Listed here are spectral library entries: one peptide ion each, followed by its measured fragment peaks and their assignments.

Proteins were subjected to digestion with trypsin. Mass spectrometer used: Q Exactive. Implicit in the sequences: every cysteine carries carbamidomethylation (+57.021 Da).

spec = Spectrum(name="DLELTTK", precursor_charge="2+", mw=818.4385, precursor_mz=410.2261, mz=[70.066, 71.087, 72.082, 74.061, 84.045, 84.082, 85.011, 86.097, 88.040, 92.017, 101.006, 101.072, 102.055, 103.022, 104.053, 110.072, 115.022, 120.081, 129.103, 130.087, 132.979, 141.103, 147.113, 156.103, 157.135, 160.043, 173.129, 175.120, 183.113, 185.093, 186.124, 197.130, 201.124, 210.026, 215.139, 223.988, 229.119, 230.151, 235.978, 238.005, 243.135, 245.993, 246.992, 248.161, 288.031, 317.204, 326.172, 349.209, 353.202, 358.162, 391.979, 392.711, 399.751, 427.220, 444.285, 462.293, 493.286, 573.325, 591.337, 618.356], rel_int=[5, 1, 6, 4, 2, 6, 3, 34, 8, 6, 2, 1, 4, 7, 2, 3, 4, 1, 14, 4, 1, 3, 13, 1, 1, 5, 6, 3, 7, 2, 1, 3, 100, 2, 5, 1, 14, 3, 1, 6, 6, 24, 6, 14, 2, 1, 1, 13, 2, 2, 5, 2, 3, 2, 2, 13, 1, 10, 30, 1], ann=["", "", "", "Imm-T", "Imm-E-18", "Imm-K-17", "", "Imm-L/I", "a1", "", "", "", "Imm-E", "", "", "", "", "", "y1-18", "y1-17", "", "", "y1", "", "", "", "", "", "", "", "", "int LT-18", "a2", "", "int LT", "", "b2", "y2-18", "", "", "int LE", "", "", "y2", "", "", "", "y3", "", "b3", "", "", "", "", "y4-18", "y4", "", "y5-18", "y5", ""])
Estimated probability: 99%

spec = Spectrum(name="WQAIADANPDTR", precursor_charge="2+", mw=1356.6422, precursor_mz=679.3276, mz=[101.072, 119.083, 129.103, 130.087, 132.082, 134.993, 147.114, 155.082, 159.093, 160.044, 170.061, 175.120, 176.021, 178.054, 186.090, 195.078, 204.114, 210.027, 212.023, 212.042, 214.019, 220.928, 229.120, 230.114, 234.025, 246.182, 249.990, 262.059, 276.168, 287.153, 296.926, 298.120, 315.146, 323.120, 323.971, 324.137, 329.184, 334.011, 337.189, 341.129, 352.130, 357.040, 369.158, 386.184, 449.259, 468.065, 488.248, 555.278, 577.281, 673.330, 788.356, 858.425, 859.396, 903.416, 904.435, 929.465, 930.481, 961.431, 972.478, 1028.538, 1043.518, 1103.524, 1127.598, 1154.553], rel_int=[9, 10, 18, 5, 4, 3, 13, 15, 64, 9, 38, 14, 5, 21, 4, 4, 21, 100, 37, 10, 4, 4, 3, 39, 5, 5, 10, 4, 42, 4, 5, 32, 43, 5, 11, 5, 14, 30, 5, 4, 10, 5, 6, 38, 4, 48, 12, 5, 5, 33, 22, 11, 58, 16, 12, 12, 4, 6, 29, 12, 91, 10, 5, 25], ann=["Imm-Q", "", "", "", "", "", "", "", "Imm-W", "", "", "y1", "", "", "int AN", "", "", "", "", "", "", "", "", "", "", "", "", "", "y2", "a2", "", "b2-17", "b2", "", "", "", "", "", "", "", "", "", "b3-17", "b3", "", "", "y4", "", "y11-18(2+)", "y6", "y7", "", "y8", "", "", "", "", "", "y9", "", "y10", "", "", "y11-17"])
Estimated probability: 99%

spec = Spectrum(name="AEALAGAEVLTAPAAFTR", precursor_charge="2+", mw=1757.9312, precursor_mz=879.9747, mz=[129.103, 136.076, 147.113, 155.082, 172.072, 173.093, 175.119, 178.054, 183.078, 185.129, 201.088, 210.027, 258.110, 272.125, 274.105, 343.162, 348.194, 385.211, 468.248, 471.223, 584.307, 645.343, 662.366, 713.355, 733.401, 741.377, 787.415, 812.426, 826.455, 834.449, 947.536, 1026.503, 1046.610, 1097.070, 1171.588, 1175.649, 1246.689, 1299.599, 1303.713, 1374.749], rel_int=[13, 12, 9, 14, 7, 10, 25, 8, 8, 7, 73, 48, 7, 75, 10, 13, 10, 13, 7, 11, 9, 10, 70, 12, 62, 9, 8, 10, 24, 70, 92, 9, 56, 36, 21, 69, 29, 9, 100, 58], ann=["", "", "", "", "", "a2", "y1", "", "b2-18", "int AL", "b2", "", "int GAE", "b3", "", "", "", "b4", "", "", "b7", "y6-17", "y6", "b8", "y7", "", "", "b9", "", "y8", "y9", "", "y10", "", "", "y11", "y12", "", "y13", "y14"])
Estimated probability: 99%

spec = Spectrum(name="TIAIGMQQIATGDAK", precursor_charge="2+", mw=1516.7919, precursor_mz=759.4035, mz=[129.103, 130.087, 134.995, 147.114, 157.135, 167.057, 178.055, 185.130, 187.145, 202.084, 210.027, 215.140, 218.152, 226.121, 230.078, 239.098, 241.998, 242.152, 244.132, 254.115, 286.178, 299.063, 301.062, 317.220, 323.138, 340.165, 341.148, 355.076, 358.175, 359.031, 361.030, 430.306, 477.253, 487.229, 488.224, 491.248, 505.244, 544.352, 562.286, 634.286, 645.368, 657.845, 658.396, 675.374, 702.886, 707.870, 750.402, 750.901, 751.392, 786.398, 803.430, 828.498, 836.399, 885.521, 931.493, 1014.564, 1062.524, 1119.552, 1144.603, 1161.634, 1232.645, 1233.633, 1303.668, 1314.679], rel_int=[100, 11, 4, 24, 17, 4, 10, 6, 72, 9, 23, 61, 13, 10, 13, 7, 12, 8, 10, 12, 72, 28, 7, 23, 10, 10, 16, 4, 15, 12, 8, 10, 7, 12, 8, 20, 27, 9, 31, 15, 33, 4, 15, 18, 12, 4, 8, 20, 28, 7, 8, 9, 8, 60, 13, 63, 13, 59, 4, 75, 15, 9, 21, 4], ann=["y1-18", "y1-17", "", "y1", "", "", "", "", "a2", "", "", "b2", "y2", "", "", "", "", "int AIG", "", "", "b3", "", "", "", "", "", "", "", "", "", "", "", "", "", "", "y5", "", "", "y6", "", "", "", "", "y7", "", "", "parent-18(2+)", "parent-17(2+)", "", "y8-17", "y8", "", "", "", "y9", "", "y10", "y11", "", "", "y12", "", "y13", ""])
Estimated probability: 99%